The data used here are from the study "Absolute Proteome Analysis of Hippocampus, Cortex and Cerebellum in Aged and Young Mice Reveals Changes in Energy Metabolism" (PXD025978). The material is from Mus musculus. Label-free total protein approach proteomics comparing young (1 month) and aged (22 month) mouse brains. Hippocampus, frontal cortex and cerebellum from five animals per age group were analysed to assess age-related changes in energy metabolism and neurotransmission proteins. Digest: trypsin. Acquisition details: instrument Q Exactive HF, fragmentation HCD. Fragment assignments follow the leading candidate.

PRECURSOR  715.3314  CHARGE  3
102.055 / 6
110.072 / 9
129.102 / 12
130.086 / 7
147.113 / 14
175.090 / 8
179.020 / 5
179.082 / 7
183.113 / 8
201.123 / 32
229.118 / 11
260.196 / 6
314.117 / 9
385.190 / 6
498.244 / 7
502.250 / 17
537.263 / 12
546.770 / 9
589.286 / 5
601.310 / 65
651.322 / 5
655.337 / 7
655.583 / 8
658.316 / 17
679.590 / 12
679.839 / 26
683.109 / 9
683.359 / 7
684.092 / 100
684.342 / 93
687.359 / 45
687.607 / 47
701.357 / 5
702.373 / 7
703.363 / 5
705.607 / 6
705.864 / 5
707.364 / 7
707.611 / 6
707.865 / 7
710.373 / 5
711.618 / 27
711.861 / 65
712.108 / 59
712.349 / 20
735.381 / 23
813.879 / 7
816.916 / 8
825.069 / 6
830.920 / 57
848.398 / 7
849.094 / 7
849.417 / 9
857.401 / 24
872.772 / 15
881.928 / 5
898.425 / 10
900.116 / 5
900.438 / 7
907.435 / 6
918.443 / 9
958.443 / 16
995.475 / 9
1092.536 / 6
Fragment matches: 201.123 = a2, 857.401 = y16(2+), 502.250 = y4, 958.443 = y18(2+), 147.113 = y1, 129.102 = y1-H2O, 229.118 = b2, 898.425 = y17-NH3(2+), 110.072 = imm H, 314.117 = b3-H2O, 918.443 = y8, 900.438 = y8-H2O, 813.879 = y15(2+), 702.373 = y6, 848.398 = y16-H2O(2+), 130.086 = y1-NH3, 102.055 = a1, 589.286 = y5
Best candidate: EVCVSGGDHTQLTDLSPEEK - probable, 90%
Molecular formula: C88H142N24O36S
Precursor mass error: -0.7 ppm
Cleavages seen: 8 of 19
Protein: A-kinase anchor protein 12 (Akap12, Q9WTQ5)
Order not shown by the fragments: E1-V2, C3-V4, G6-L12, T13-D14, P17-E19